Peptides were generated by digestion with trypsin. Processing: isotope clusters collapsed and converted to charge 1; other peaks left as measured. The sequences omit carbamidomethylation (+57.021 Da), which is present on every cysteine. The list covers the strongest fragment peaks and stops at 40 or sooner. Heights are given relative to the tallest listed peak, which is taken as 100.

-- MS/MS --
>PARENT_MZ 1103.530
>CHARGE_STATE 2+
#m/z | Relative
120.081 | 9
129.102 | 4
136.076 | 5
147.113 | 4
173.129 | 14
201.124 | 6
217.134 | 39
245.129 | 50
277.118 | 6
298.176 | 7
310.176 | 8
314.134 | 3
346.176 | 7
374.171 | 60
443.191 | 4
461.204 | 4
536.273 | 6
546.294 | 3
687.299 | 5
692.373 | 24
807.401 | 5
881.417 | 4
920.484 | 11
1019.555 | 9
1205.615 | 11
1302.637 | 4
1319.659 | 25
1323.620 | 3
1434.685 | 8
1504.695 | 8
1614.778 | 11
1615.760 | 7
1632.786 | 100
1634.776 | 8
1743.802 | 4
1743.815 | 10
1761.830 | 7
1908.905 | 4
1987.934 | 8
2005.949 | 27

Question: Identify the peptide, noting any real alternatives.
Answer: SLPFEPTDNGEVLDRPEYK [fairly confident]

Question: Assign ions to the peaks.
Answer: 120.081 (F immonium) | 129.102 (y1-H2O) | 136.076 (Y immonium) | 147.113 (y1) | 173.129 (a2) | 201.124 (b2) | 217.134 (int PF-CO) | 245.129 (int PF) | 277.118 (int FE) | 298.176 (b3) | 310.176 (y2) | 314.134 (int PTD) | 374.171 (int PFE) | 536.273 (y4) | 687.299 (int PFEPTD) | 692.373 (y5) | 807.401 (y6) | 881.417 (y15^2) | 920.484 (y7) | 1019.555 (y8) | 1205.615 (y10) | 1302.637 (y11-NH3) | 1319.659 (y11) | 1434.685 (y12) | 1614.778 (y14-H2O) | 1615.760 (y14-NH3) | 1632.786 (y14) | 1743.815 (y15-H2O) | 1761.830 (y15) | 1908.905 (y16) | 1987.934 (y17-H2O) | 2005.949 (y17)

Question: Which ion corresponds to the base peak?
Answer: The peak at m/z 1632.786 is the ion y14, which here means the last 14 residues (PTDNGEVLDRPEYK), charge 1+.